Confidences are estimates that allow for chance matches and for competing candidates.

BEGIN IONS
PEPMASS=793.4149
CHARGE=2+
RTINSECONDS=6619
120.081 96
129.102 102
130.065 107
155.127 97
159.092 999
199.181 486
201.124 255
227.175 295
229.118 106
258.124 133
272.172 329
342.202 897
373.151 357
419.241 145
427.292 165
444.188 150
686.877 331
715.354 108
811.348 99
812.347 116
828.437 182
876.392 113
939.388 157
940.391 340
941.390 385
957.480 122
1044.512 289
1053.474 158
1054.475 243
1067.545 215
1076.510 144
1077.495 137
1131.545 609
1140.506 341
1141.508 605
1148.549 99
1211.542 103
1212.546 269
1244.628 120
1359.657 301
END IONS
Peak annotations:
y1: 155.13
y6: 715.35
y7: 828.44
y8: 957.48
y9: 1044.51
y10: 1131.55
y11: 1244.63
y12: 1359.66
b2: 227.18
b3: 342.20
y10-CH4SO: 1067.55
a2: 199.18
Sequence: LLDISSELQM(+15.99)EGVK(+8.01), confident
Mods: oxidation on M10 and a heavy SILAC label on K14 | Chemical formula: C61[13C]6H116N14[15N]2O25S | Explained intensity: 36% | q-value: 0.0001 | Order not fixed by the main ion series: Q9-V13

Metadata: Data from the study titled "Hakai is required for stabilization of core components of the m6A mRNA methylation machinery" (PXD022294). Biological source: Drosophila melanogaster. Recorded for this sample: strain: S2R+; material: cells; silac mix: Hakai knockdown (heavy) vs lacZ control knockdown (light), forward. The digest was prepared with trypsin. Recorded with HCD fragmentation (instrument: Q Exactive Plus).